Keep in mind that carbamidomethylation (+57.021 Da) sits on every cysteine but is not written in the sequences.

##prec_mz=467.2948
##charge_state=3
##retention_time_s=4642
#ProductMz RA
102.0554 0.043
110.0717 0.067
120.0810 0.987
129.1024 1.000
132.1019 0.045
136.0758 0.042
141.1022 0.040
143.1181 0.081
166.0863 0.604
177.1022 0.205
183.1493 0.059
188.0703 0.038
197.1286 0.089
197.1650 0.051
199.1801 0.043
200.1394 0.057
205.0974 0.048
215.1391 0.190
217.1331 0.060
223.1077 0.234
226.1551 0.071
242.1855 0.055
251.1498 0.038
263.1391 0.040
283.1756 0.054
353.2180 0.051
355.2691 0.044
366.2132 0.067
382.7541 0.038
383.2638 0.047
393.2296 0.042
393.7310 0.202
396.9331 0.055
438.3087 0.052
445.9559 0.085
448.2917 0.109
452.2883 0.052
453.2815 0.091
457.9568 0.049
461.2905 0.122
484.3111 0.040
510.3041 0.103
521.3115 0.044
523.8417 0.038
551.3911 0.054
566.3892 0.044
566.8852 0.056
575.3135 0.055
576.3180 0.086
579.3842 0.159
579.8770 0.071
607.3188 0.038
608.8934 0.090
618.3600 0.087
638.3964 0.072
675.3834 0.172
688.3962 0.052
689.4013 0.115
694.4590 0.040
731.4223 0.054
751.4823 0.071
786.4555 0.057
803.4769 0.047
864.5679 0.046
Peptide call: EIKLIKGPKGLGF
ID confidence: confident, 99%
Competing matches: -
Modified residues: none; Formula: C67H114N16O16; Precursor mass error: +1.9 ppm; Share of listed intensity explained: 48%; Bonds covered: 7 of 12; Cleavage: one end was not made by the enzyme; Order not fixed by the main ion series: E1-L4, K9-L11
Assigned peaks: 102.06 [a1]; 120.08 [Imm-F]; 166.09 [y1]; 205.10 [y2-18]; 215.14 [a2]; 223.11 [y2]; 226.16 [int PK]; 242.19 [int IK]; 283.18 [int KGP]; 353.22 [b3-18]; 355.27 [int IKL]; 382.75 [b7-18(2+)]; 393.73 [y8-17(2+)]; 453.28 [int PKGLG]; 461.29 [p-18(3+)]; 484.31 [b4]; 521.31 [y5]; 523.84 [b10-18(2+)]; 608.89 [b12-18(2+)]; 618.36 [y6]; 675.38 [y7]; 786.46 [y8-17]; 803.48 [y8]

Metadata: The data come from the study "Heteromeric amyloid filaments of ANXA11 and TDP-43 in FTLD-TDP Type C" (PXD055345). Species of origin: Homo sapiens. Conditions of this sample: material: prefrontal cortex, sarkosyl-insoluble filament extract; clinical group: FTLD-TDP type C; extract: sarkosyl-insoluble, chymotrypsin digest; fraction: 3. Enzyme used for proteolysis: chymotrypsin. Spectra were recorded on Q Exactive Plus using HCD fragmentation.